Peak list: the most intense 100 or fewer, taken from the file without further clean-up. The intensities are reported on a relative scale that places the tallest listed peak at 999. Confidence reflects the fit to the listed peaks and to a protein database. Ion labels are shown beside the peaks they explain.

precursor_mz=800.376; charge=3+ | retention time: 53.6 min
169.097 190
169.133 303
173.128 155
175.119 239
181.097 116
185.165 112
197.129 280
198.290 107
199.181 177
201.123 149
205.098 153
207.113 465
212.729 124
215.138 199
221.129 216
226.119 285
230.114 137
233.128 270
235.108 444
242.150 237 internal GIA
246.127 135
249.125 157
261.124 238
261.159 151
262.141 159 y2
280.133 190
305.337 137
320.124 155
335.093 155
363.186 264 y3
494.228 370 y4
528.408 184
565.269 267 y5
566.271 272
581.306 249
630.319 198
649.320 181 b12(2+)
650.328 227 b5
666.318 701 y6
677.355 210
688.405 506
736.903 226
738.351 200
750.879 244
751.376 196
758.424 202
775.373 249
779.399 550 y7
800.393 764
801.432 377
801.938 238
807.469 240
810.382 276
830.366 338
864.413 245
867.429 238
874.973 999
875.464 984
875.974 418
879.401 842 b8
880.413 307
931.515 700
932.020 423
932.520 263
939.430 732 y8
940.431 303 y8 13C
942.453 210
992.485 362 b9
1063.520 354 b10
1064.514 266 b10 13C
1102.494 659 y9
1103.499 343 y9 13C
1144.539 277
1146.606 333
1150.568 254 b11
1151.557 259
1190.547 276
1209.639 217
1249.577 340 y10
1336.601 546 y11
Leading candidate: KC(+57.02)FITN(+0.98)GGIASFYC(+57.02)ITAMTDK
How sure: 90%
Elemental formula: C105H163N25O33S3
Calculated mass: 2398.1007 Da
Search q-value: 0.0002
Source protein: Acyl-CoA dehydrogenase, C-terminal domain protein (ANACAC_01346, B0MCQ4)
Taxon: Anaerostipes caccae
Neutral mass: 2398.106 Da

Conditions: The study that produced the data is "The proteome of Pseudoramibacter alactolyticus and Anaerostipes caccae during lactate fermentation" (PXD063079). Species in the dataset: Anaerostipes caccae and Pseudoramibacter alactolyticus. The sample: material: cells; time: mid-exponential phase. Cleavage enzyme: trypsin. For these measurements the instrument was Q Exactive and fragmentation was done by HCD.